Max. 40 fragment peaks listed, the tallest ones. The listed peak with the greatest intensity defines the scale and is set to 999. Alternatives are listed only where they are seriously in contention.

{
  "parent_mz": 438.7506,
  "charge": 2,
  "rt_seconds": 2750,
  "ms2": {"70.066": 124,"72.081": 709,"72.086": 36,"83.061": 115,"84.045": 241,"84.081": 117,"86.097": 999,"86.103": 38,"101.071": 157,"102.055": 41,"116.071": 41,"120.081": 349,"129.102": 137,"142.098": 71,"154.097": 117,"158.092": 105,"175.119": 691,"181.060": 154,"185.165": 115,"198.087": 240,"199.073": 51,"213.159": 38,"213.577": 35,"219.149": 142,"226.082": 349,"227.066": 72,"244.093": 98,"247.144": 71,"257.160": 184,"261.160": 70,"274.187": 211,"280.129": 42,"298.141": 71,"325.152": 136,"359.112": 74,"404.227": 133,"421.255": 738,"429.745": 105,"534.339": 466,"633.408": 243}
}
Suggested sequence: QDIVFVR [likely, 70%] or QDVIFVR [long shot, 20%]
Two adjacent residues could be the other way round.
Measured neutral mass: 875.487 Da
Peaks accounted for (best match): 175.119 (y1); 274.187 (y2); 421.255 (y3); 633.408 (y5); 244.093 (b2); 158.092 (y1-NH3); 257.160 (y2-NH3); 404.227 (y3-NH3); 226.082 (b2-H2O); 227.066 (b2-NH3); 101.071 (a1); 429.745 (p-H2O^2); 185.165 (IV-CO internal); 213.159 (IV internal); 219.149 (VF-CO internal); 247.144 (VF internal); 72.081 (immonium V); 84.045 (immonium Q-NH3); 86.097 (immonium L/I); 120.081 (immonium F)

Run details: Organism(s): Hyphomicrobium sp. MC8b. Conditions of this sample: strain: MC8b; material: cells; medium: mineral minimal medium; time: exponential phase; genome: PRJEB40967. The digest was prepared with trypsin. Note that the instrument was Q Exactive HF.